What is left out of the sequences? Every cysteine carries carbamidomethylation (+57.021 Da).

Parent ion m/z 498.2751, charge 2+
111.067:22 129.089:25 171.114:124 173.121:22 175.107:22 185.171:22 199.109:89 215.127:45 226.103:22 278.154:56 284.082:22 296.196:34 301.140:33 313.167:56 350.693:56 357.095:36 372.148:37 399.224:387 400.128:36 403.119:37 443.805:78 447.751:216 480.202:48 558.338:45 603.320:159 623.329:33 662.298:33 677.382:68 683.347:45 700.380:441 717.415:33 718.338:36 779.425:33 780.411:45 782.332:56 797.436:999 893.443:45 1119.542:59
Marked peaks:
- 171.114: a_2
- 199.109: b_2
- 278.154: b_3-H2O
- 350.693: y_7 2+
- 399.224: y_8 2+
- 447.751: y_9 2+
- 603.320: y_6
- 683.347: y_7-NH3
- 700.380: y_7
- 779.425: y_8-H2O
- 780.411: y_8-NH3
- 797.436: y_8
Possible peptides: {"TPPPGASVNR": "90%"}
Calculated monoisotopic mass: 994.5196 Da; Share of listed intensity explained: 72%; Cleavages seen: 4 of 9; Precursor neutral mass: 994.536 Da; Residues whose order the peaks leave open: G5-R10

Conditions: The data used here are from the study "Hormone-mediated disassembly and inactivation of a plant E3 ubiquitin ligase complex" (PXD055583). The sample originates from Arabidopsis thaliana. Enzymatic digestion was performed using trypsin. Tandem mass spectra were obtained on TripleTOF 5600.